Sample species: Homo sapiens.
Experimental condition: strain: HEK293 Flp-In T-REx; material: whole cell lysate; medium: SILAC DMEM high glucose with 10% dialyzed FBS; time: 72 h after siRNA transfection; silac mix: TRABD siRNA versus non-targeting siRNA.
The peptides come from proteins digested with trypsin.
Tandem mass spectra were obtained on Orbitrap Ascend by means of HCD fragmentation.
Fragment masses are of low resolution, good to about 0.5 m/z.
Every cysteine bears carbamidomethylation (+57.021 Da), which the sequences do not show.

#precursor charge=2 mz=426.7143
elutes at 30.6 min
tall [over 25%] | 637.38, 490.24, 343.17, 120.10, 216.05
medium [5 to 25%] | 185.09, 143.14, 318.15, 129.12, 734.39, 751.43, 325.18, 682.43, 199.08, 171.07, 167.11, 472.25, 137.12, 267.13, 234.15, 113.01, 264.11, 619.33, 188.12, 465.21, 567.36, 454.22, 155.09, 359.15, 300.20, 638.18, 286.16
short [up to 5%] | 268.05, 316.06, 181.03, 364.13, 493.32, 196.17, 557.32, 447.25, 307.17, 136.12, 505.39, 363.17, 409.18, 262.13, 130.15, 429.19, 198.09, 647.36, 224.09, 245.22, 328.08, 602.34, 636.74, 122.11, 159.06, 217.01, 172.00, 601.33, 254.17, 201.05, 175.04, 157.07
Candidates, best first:
1) TNFFGTR(+10.01), 99%
Modified residues: a heavy SILAC label on R7 | Theoretical neutral mass: 851.4165 Da | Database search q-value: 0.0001 | Protein: Carbonyl reductase [NADPH] 1 (CBR1, P16152) | Taxon: Homo sapiens | Order not fixed by the main ion series: none
Fragment annotation: y5 at 637.38 | y4 at 490.24 | y3 at 343.17 | Imm-F at 120.10 | b2 at 216.05 | y1 at 185.09 | y6-NH3 at 734.39 | y6 at 751.43 | y3-H2O at 325.18 | b2-NH3 at 199.08 | y1-H2O at 167.11 | y4-H2O at 472.25 | y5-H2O at 619.33 | a2 at 188.12 | b5 at 567.36 | y2 at 286.16 | b3 at 363.17 | b2-H2O at 198.09